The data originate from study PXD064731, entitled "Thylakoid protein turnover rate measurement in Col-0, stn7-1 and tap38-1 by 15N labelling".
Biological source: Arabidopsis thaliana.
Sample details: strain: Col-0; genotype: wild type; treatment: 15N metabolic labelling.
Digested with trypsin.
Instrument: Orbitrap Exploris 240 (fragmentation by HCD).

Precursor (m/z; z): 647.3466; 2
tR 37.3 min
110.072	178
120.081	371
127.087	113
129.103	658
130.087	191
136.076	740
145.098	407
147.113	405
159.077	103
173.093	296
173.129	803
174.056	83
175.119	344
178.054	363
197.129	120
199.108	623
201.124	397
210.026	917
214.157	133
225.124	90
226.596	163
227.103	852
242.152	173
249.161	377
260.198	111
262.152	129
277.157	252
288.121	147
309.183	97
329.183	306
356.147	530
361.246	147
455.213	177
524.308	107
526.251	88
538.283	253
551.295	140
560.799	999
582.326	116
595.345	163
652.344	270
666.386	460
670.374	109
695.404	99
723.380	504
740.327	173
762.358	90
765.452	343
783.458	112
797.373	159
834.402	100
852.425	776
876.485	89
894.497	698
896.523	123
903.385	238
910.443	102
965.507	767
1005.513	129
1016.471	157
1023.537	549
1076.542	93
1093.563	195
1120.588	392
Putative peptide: SLQLEATTQFR [99%]
PTMs: none
Elemental formula: C56H92N16O19
Theoretical neutral mass: 1292.6725 Da
Mass error: +4.8 ppm
Share of listed intensity explained: 27%
Cleavages seen: 7 of 10
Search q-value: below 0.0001
Observed mass: 1292.679 Da
Residues whose order the peaks leave open: S1-L2, T8-F10
Ions assigned:
* 120.08 = imm(F)
* 173.13 = a2
* 175.12 = y1
* 201.12 = b2
* 329.18 = b3
* 538.28 = y9-H2O²⁺
* 551.30 = y4
* 652.34 = y5
* 723.38 = y6
* 852.43 = y7
* 965.51 = y8
* 1076.54 = y9-NH3
* 1093.56 = y9